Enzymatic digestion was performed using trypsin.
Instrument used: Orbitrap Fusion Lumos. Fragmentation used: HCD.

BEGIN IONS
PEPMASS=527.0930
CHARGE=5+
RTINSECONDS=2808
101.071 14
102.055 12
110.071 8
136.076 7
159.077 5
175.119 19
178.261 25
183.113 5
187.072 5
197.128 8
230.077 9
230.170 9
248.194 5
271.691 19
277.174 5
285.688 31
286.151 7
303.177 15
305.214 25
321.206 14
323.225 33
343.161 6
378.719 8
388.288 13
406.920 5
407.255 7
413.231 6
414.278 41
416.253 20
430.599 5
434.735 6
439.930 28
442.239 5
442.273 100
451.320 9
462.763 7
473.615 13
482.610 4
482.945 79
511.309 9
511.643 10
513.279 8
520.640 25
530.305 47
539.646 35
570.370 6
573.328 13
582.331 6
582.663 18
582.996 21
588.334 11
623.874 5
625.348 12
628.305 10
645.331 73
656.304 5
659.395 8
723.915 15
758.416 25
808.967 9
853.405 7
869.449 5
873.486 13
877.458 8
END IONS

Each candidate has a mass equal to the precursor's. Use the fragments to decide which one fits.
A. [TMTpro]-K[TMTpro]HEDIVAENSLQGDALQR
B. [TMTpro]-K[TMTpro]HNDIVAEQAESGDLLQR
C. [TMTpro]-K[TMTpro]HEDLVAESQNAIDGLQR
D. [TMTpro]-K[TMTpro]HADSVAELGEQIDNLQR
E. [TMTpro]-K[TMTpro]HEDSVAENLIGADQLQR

D

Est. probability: 98%
Matched peaks: 482.95 b8 3+ | 645.33 y5 | 530.31 y4 | 539.65 b10 3+ | 439.93 b7 3+ | 758.42 y6 | 305.21 cleaved tag | 520.64 b9 3+ | 583.00 b11 3+ isotope | 175.12 y1 | 582.66 b11 3+ | 723.92 b8 2+ | 303.18 y2 | 101.07 immonium Q | 873.49 b11 2+ | 102.06 immonium E | 625.35 b12 3+ | 628.31 y5-NH3 | 230.08 int DN | 808.97 b10 2+ | 513.28 y4-NH3 | 659.40 b7 2+ | 110.07 immonium H | 286.15 y2-NH3 | 343.16 int IDN | 434.74 y7-H2O 2+ | 187.07 int AD | 869.45 y7-NH3 | 159.08 int AD-CO | 623.87 b6 2+